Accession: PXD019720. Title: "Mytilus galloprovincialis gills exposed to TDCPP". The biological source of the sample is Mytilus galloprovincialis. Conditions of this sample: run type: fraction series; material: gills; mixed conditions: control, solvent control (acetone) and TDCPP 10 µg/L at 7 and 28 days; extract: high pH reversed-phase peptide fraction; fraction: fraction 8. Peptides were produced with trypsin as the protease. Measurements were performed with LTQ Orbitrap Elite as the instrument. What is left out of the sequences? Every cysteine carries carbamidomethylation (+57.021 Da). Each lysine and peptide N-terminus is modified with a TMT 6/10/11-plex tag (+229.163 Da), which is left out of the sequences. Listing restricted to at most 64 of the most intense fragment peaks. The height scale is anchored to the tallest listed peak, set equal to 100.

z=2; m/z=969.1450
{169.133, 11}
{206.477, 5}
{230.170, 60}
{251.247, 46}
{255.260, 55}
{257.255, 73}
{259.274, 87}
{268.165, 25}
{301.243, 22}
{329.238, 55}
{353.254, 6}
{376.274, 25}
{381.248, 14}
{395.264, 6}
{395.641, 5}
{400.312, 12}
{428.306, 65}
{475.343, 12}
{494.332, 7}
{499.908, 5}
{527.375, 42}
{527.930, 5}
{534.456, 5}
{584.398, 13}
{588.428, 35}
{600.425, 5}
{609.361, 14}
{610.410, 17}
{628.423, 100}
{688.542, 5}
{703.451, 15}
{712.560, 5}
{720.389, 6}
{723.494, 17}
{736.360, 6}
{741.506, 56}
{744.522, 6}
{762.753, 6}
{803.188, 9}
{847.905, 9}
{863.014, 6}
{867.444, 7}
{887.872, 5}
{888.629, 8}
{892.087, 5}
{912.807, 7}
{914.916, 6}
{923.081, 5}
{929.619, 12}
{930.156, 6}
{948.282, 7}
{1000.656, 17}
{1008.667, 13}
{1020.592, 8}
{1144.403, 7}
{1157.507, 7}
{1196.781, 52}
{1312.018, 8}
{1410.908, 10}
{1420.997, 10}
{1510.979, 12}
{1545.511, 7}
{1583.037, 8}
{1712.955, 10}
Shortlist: {"VVVTLPVALIDLVK": "confident"}
Modified residues: only the fixed ones
Molecular formula: C87[13C]8H167N17[15N]2O22
Calculated monoisotopic mass: 1936.2742 Da
Precursor mass error: +0.6 ppm
Explained intensity: 58%
Cleavages seen: 11 of 13
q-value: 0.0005
Residues the ladder does not order: P6-V7
Ion assignments:
b4	628.423
b2	428.306
cleaved tag	230.170
b5	741.506
b1	329.238
y9	1196.781
b3	527.375
y3	588.428
PVA internal	268.165
y1	376.274
a1	301.243
b4-H2O	610.410
b5-H2O	723.494
y7	1000.656
y4	703.451
PVALID internal	609.361
LPVA internal	381.248
b8	1008.667
y6	929.619
y2	475.343
a2	400.312
y11	1410.908
PVALI internal	494.332
a4	600.425